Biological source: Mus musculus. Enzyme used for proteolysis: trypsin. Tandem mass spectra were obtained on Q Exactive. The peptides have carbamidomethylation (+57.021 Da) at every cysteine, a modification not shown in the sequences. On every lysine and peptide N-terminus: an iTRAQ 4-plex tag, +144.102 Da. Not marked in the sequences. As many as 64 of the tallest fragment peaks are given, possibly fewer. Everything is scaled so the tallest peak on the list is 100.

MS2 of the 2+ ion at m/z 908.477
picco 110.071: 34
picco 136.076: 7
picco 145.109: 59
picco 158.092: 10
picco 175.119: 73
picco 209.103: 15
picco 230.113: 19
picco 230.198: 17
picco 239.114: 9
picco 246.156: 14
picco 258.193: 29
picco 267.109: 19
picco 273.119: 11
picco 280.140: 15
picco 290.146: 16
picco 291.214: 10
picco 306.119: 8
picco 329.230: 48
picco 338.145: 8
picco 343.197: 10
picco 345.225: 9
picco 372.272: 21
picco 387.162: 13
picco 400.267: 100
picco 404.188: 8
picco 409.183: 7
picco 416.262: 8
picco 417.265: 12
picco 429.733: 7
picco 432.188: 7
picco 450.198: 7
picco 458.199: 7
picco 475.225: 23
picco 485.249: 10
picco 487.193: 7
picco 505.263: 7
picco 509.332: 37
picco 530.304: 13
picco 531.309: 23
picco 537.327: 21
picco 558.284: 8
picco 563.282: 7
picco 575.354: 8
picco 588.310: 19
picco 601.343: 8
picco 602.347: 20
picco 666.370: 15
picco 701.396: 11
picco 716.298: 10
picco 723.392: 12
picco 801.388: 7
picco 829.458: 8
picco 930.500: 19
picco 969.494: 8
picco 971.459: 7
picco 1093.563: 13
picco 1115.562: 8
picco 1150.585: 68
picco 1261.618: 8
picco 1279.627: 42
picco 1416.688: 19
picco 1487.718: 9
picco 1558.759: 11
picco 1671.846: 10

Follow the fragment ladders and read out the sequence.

Neutral mass 1814.939 Da (precursor m/z 908.477, 2+).

y ladder (C-terminus first), start = water + proton (19.018):
y1 175.119: +156.101 = R
y2 290.146: +115.027 = D
y3 404.188: +114.042 = N
y4 475.225: +71.037 = A
y5 588.310: +113.085 = L/I
y6 701.396: +113.086 = L/I
y7 829.458: +128.062 = Q
y8 930.500: +101.042 = T
y9 1093.563: +163.063 = Y
y10 1150.585: +57.022 = G
y11 1279.627: +129.042 = E
y12 1416.688: +137.061 = H
y13 1487.718: +71.030 = A
y14 1558.759: +71.041 = A
From the end of the y ladder to the whole peptide (MH+): 257.19 = L/I with the terminal +144.10

b ions: N-terminus first, starting mass one proton (1.007):
b1 258.193: +257.186 = L/I with the terminal +144.10
b2 329.230: +71.037 = A
b3 400.267: +71.037 = A
b4 537.327: +137.060 = H
b5 666.370: +129.043 = E
b6 723.392: +57.022 = G
b? 1115.562: +392.170 = a gap, left open

The assignment is IAAHEGYTQIIANDR, and calculation gives its mass as 1814.940 Da. The ladders do not distinguish L from I.

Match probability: 99%
Fragment assignments: 110.071 -> Imm-H; 136.076 -> Imm-Y; 145.109 -> intact tag; 158.092 -> y1-NH3; 175.119 -> y1; 209.103 -> internal-AH; 230.113 -> internal-TQ; 230.198 -> a1; 239.114 -> internal-HE-CO; 258.193 -> b1; 267.109 -> internal-HE; 273.119 -> y2-NH3; 280.140 -> internal-AAH; 290.146 -> y2; 329.230 -> b2; 338.145 -> internal-AHE; 343.197 -> internal-TQI; 372.272 -> a3; 387.162 -> y3-NH3; 400.267 -> b3; 404.188 -> y3; 409.183 -> internal-AAHE; 450.198 -> internal-GYTQ; 458.199 -> y4-NH3; 475.225 -> y4; 485.249 -> b8-H2O 2+; 487.193 -> internal-HEGY; 509.332 -> a4; 537.327 -> b4; 558.284 -> b9 2+; 588.310 -> y5; 666.370 -> b5; 701.396 -> y6; 723.392 -> b6; 829.458 -> y7; 930.500 -> y8; 969.494 -> b8-H2O; 1093.563 -> y9; 1115.562 -> b9; 1150.585 -> y10; 1261.618 -> y11-H2O; 1279.627 -> y11; 1416.688 -> y12; 1487.718 -> y13; 1558.759 -> y14